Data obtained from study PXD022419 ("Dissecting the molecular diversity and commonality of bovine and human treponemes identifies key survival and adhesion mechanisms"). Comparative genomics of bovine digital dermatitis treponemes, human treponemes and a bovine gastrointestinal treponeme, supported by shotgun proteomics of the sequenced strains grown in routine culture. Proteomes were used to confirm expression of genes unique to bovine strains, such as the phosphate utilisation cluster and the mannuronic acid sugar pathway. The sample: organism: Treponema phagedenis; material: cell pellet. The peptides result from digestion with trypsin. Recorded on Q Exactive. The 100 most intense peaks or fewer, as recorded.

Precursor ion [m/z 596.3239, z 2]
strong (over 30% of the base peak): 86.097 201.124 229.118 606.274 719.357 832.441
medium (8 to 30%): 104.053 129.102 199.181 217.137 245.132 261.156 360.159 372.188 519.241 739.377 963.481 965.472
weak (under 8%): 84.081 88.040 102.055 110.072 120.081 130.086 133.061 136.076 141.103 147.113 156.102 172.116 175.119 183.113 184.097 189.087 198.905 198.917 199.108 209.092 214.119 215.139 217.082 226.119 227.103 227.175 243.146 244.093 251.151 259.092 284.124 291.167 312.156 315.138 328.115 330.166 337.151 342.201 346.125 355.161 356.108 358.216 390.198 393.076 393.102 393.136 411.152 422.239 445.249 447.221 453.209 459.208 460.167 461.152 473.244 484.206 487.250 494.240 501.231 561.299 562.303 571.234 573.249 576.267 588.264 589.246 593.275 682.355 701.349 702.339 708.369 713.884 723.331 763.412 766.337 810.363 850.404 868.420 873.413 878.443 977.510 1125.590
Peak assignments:
147.113  y1 +K
422.239  y4 +GFA
682.355  y6 +PY
739.377  y7 +G
868.420  y8 +E
965.472  y9 +P
227.175  b2 +LL
129.102  y1-H2O
130.086  y1-NH3
201.124  y2-NH3
850.404  y8-H2O
199.181  a2
284.124  PEG internal
84.081  immonium K-NH3
86.097  immonium L/I
102.055  immonium E
120.081  immonium F
136.076  immonium Y
Sequence: LLPEGPYGFAK
Confidence in the match: secure, 99%
Runners-up: none close
Molecular formula: C58H86N12O15; Calculated monoisotopic mass: 1190.6336 Da; Precursor mass error: -0.3 ppm; Backbone bonds with an ion: 6 of 10; Neutral mass: 1190.633 Da
Probable co-eluting peptide: DIMILSEENK, 2+, precursor 596.30. Ions: b2 229.118, y2 261.156, b3 360.159, y3 390.198, b4 473.244, y4 519.241, y5 606.274, y6 719.357, y7 832.441, y8 963.481